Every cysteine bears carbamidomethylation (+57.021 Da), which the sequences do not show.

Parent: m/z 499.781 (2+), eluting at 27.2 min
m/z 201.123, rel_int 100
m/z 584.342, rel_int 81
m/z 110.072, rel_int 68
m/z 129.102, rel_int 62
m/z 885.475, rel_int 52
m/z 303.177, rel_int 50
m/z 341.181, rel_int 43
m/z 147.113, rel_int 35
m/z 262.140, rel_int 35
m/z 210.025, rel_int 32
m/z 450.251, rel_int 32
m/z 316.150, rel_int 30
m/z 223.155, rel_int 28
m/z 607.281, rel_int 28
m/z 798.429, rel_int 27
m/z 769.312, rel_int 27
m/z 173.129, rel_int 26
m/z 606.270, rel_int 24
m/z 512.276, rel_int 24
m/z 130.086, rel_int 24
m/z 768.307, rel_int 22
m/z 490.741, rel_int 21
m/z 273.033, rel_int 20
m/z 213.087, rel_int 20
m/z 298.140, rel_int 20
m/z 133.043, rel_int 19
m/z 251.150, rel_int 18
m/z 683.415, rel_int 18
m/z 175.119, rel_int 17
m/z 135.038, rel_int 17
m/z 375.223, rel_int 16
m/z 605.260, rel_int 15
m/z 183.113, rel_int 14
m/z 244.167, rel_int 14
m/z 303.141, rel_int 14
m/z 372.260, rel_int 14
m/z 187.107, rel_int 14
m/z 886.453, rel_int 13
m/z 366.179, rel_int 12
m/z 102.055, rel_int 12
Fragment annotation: 147.113 is y1+ +K | 244.167 is y2+ +P | 372.260 is y3+ +K | 584.342 is y5+ +PD | 683.415 is y6+ +V | 798.429 is y7+ +D | 885.475 is y8+ +S | 201.123 is b2+ +IS | 316.150 is b3+ +D | 512.276 is b5+ +VP | 129.102 is y1-H2O+ | 130.086 is y1-NH3+ | 183.113 is b2-H2O+ | 298.140 is b3-H2O+ | 173.129 is a2+ | 213.087 is int. PD | 341.181 is int. PDK
What it could be:
#1 ISDVPDKPK: near certain, 99%
PTMs: none; Matched intensity: 52%; Bond coverage: 8 of 8; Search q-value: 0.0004; Residues the ladder does not order: none

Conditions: The enzyme used for digestion was trypsin. Setup: Q Exactive, HCD.